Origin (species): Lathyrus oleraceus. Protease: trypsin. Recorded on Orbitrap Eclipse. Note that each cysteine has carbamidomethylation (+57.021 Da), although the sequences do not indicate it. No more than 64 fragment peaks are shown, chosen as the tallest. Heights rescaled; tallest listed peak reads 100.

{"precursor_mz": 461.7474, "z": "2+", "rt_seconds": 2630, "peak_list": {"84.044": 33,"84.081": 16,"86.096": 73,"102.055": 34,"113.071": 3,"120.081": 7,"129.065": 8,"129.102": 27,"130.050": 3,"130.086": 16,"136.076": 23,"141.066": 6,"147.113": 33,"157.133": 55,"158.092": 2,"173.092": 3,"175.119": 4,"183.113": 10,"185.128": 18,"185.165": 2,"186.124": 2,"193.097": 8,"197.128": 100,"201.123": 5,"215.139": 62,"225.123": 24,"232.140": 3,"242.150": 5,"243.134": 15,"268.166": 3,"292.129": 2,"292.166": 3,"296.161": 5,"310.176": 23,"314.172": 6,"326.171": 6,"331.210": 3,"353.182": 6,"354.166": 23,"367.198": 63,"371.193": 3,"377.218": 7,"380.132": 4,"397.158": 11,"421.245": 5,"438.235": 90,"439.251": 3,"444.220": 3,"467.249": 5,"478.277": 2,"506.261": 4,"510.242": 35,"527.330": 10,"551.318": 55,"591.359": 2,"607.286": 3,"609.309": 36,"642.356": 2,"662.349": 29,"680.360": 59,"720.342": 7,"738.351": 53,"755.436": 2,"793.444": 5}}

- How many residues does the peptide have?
  The peptide has 8 residues.

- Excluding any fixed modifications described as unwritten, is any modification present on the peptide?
  Negative.

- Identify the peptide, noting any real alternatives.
  ELELAGYK, 0.99

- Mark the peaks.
  147.113 y1; 310.176 y2; 367.198 y3; 438.235 y4; 551.318 y5; 680.360 y6; 793.444 y7; 243.134 b2; 129.102 y1-H2O; 130.086 y1-NH3; 292.166 y2-H2O; 662.349 y6-H2O; 225.123 b2-H2O; 354.166 b3-H2O; 467.249 b4-H2O; 102.055 a1; 215.139 a2; 129.065 int(AG); 157.133 int(LA-CO); 185.128 int(LA); 242.150 int(LAG); 292.129 int(AGY); 296.161 int(ELA-H2O); 314.172 int(ELA); 371.193 int(ELAG); 84.044 E-H2O immonium; 84.081 K-NH3 immonium; 86.096 L/I immonium; 136.076 Y immonium

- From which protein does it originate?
  Phosphoglycolate phosphatase 1A (KIW84_033377, A0A9D5AZV8, Pisum sativum), residues 180 to 187.

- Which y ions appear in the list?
  y1, y2, y3, y4, y5, y6 and y7.

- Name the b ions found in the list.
  b2.

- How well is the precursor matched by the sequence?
  Calculated m/z: 461.7477; error: -0.5 ppm.